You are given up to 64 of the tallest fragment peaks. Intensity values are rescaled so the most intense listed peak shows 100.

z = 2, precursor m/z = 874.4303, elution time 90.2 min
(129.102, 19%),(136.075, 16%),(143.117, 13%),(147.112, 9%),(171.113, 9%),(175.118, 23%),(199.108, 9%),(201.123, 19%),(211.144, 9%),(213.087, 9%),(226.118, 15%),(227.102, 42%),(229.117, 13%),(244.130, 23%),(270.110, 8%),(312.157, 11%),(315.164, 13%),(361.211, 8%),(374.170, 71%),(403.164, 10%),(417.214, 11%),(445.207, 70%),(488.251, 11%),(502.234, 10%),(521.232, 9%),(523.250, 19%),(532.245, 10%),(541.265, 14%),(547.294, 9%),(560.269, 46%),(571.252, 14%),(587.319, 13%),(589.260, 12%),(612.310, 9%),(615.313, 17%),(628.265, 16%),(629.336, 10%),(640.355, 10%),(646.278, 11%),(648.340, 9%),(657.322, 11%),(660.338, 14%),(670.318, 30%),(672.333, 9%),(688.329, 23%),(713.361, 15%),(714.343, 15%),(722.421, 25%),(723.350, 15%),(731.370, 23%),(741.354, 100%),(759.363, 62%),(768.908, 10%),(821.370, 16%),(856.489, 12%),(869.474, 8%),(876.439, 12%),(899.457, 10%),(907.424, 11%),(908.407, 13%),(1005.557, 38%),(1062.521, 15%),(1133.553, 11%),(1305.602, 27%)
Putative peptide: VETIGDAYC[+57.0215]VASGLHR (high)
PTMs: carbamidomethylation on C9; Elemental formula: C74H118N22O25S; Calculated monoisotopic mass: 1746.8359 Da; Matched intensity: 15%; Bonds covered: 7 of 15; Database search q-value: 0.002; From protein: Guanylate cyclase soluble subunit alpha-2 (Gucy1a2, F8VQK3)
Peak annotations: 1305.60 -> y12 | 175.12 -> y1 | 523.25 -> y9-NH3²⁺ | 201.12 -> a2 | 136.08 -> Y immonium | 1062.52 -> y9 | 229.12 -> b2 | 312.16 -> b3-H2O | 1133.55 -> y10 | 640.36 -> y6 | 899.46 -> y8

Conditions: Biological source: Mus musculus. Sample conditions: genotype: wild type. The protease here was trypsin. Acquisition details: instrument Q Exactive Plus, fragmentation HCD.